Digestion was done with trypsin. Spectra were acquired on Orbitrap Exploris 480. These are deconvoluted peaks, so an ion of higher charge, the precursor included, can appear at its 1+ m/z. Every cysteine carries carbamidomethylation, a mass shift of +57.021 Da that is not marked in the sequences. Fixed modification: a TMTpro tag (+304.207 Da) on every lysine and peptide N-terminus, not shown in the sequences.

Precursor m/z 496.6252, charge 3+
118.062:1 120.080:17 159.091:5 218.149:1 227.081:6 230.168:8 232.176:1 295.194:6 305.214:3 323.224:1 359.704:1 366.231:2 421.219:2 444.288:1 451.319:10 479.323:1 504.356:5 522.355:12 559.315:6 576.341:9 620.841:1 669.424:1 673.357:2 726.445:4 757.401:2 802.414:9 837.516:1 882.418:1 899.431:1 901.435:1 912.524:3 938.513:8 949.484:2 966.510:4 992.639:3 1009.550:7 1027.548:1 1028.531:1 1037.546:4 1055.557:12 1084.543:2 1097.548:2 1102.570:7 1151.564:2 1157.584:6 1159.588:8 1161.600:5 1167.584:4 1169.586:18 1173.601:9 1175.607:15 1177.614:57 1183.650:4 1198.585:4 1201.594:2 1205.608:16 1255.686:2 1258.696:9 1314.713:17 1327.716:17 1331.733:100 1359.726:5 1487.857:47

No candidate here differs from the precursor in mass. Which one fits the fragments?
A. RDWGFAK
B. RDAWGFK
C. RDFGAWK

A
Counting the matched b and y ions gives 9 for A, 5 for B and 5 for C.

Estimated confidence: 99%
Explained peaks: {"451.319": "y_1 +K", "522.355": "y_2 +A", "669.424": "y_3 +F", "726.445": "y_4 +G", "912.524": "y_5 +W", "1027.548": "y_6 +D", "576.341": "b_2 +RD", "966.510": "b_5 +WGF", "1037.546": "b_6 +A", "559.315": "b_2-NH3", "802.414": "b_4-NH3", "949.484": "b_5-NH3", "938.513": "a_5", "1009.550": "a_6", "1487.857": "precursor", "120.080": "imm F", "159.091": "imm W", "305.214": "tag ion"}